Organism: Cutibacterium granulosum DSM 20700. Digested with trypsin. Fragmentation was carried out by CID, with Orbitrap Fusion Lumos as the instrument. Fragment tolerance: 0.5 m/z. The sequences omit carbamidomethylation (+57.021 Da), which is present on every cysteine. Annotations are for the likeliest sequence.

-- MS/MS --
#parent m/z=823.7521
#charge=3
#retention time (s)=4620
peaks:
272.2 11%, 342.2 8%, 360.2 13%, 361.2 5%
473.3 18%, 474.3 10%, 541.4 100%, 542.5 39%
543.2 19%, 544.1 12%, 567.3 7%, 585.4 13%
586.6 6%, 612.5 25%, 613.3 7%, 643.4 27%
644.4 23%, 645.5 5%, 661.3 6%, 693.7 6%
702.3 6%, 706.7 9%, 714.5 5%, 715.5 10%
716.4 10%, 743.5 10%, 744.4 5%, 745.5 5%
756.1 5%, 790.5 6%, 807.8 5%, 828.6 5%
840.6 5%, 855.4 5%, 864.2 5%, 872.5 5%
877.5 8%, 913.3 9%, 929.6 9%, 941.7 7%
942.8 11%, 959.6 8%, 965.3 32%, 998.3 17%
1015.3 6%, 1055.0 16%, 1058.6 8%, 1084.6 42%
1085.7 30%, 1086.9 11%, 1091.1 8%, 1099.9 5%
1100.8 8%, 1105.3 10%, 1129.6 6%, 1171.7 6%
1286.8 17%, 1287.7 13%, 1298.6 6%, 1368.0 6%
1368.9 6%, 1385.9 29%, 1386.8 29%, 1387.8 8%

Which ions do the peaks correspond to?
| m/z | ion |
|---|---|
| 272.2 | y2 |
| 541.4 | y5 |
| 542.5 | y5 13C |
| 585.4 | b6 |
| 612.5 | y6 |
| 613.3 | y6 13C |
| 693.7 | b13²⁺ |
| 706.7 | y13²⁺ |
| 743.5 | y7 |
| 744.4 | y7 13C |
| 756.1 | y14²⁺ |
| 790.5 | b15-H2O²⁺ |
| 864.2 | b16²⁺ |
| 872.5 | y8 |
| 877.5 | y16²⁺ |
| 929.6 | b17²⁺ |
| 942.8 | y17²⁺ |
| 959.6 | b9 |
| 965.3 | b18²⁺ |
| 1058.6 | b10 |
| 1084.6 | y10 |
| 1085.7 | y10 13C |
| 1171.7 | b11 |
| 1286.8 | b12 |
| 1287.7 | b12 13C |
| 1298.6 | y12 |
| 1385.9 | b13 |
| 1386.8 | b13 13C |

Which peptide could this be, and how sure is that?
TTILGVMNEVIDVPDEMAPTAPR
Probability: 99%